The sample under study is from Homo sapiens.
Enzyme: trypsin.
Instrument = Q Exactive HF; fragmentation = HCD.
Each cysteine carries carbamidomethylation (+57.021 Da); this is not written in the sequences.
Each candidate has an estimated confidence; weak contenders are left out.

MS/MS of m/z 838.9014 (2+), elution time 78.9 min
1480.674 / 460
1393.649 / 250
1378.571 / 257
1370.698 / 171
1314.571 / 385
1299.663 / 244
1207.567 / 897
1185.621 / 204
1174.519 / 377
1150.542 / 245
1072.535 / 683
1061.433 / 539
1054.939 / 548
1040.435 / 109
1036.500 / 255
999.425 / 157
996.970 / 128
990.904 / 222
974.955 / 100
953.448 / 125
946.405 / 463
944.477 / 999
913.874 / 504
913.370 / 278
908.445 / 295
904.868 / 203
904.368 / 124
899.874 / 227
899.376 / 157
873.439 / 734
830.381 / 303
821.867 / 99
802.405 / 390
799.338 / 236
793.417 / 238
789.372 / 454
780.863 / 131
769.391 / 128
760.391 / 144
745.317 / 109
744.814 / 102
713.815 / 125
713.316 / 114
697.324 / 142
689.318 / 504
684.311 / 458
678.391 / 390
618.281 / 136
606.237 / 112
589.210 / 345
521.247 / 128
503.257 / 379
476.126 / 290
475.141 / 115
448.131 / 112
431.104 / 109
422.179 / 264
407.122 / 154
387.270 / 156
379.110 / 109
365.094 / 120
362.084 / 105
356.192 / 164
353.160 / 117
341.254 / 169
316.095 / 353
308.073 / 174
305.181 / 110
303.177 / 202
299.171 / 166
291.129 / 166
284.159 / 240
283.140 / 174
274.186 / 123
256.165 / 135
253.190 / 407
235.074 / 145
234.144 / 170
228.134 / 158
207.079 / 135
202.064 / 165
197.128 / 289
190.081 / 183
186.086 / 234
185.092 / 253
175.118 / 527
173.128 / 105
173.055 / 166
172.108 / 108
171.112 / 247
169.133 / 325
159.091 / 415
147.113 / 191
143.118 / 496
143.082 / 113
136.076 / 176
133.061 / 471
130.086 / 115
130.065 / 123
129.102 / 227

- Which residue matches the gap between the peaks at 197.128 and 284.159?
  Gap 87.031: serine (S), residue mass 87.032.

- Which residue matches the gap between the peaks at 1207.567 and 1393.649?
  The spacing comes out at 186.082. That corresponds to tryptophan (W), residue mass 186.079.

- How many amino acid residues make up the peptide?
  14 residues.

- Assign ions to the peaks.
  y1 +R 175.118; y2 +V 274.186; y3 +L 387.270; y5 +YQ 678.391; y6 +D 793.417; y7 +D 908.445; y8 +Q 1036.500; y9 +N 1150.542; y10 +G 1207.567; y11 +W 1393.649; y11²⁺ 697.324; y12 +S 1480.674; y13²⁺ +P 789.372; b2 +VP 197.128; b3 +S 284.159; y13-NH3²⁺ 780.863; a2 169.133; a3 256.165; precursor-NH3²⁺ 830.381; imm. Y 136.076; imm. W 159.091

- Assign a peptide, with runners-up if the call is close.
  VPSWGNQDDYQLVR (0.99)